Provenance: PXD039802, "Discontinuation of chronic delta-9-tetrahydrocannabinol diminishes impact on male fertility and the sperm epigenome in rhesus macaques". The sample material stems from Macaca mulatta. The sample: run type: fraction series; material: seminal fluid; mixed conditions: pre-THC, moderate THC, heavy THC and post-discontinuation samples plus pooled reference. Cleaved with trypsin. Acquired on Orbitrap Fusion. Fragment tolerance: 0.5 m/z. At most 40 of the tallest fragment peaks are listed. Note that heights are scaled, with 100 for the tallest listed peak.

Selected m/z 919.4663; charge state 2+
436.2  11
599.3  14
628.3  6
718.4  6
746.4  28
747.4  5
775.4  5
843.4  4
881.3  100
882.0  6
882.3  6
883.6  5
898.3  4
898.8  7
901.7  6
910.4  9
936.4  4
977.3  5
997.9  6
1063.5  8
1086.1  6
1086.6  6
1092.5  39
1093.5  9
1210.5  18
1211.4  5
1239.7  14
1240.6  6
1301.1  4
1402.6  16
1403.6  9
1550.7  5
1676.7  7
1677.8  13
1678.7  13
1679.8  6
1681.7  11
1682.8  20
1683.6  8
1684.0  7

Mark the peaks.
628.3 is y5, 775.4 is y6, 1092.5 is y9, 1239.7 is y10, 1402.6 is y11, 436.2 is b1, 599.3 is b2, 746.4 is b3, 843.4 is b4, 1063.5 is b6, 1210.5 is b7, 1550.7 is b10, 718.4 is a3, 910.4 is p-H2O^2, 747.4 is b3 iso1, 1093.5 is y9 iso1, 1211.4 is b7 iso1, 1240.6 is y10 iso1

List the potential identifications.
{"(tmtpro)-MYFPGYFPNELR": "very strong, 99%"}

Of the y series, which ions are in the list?
y5, y6, y9, y10 and y11.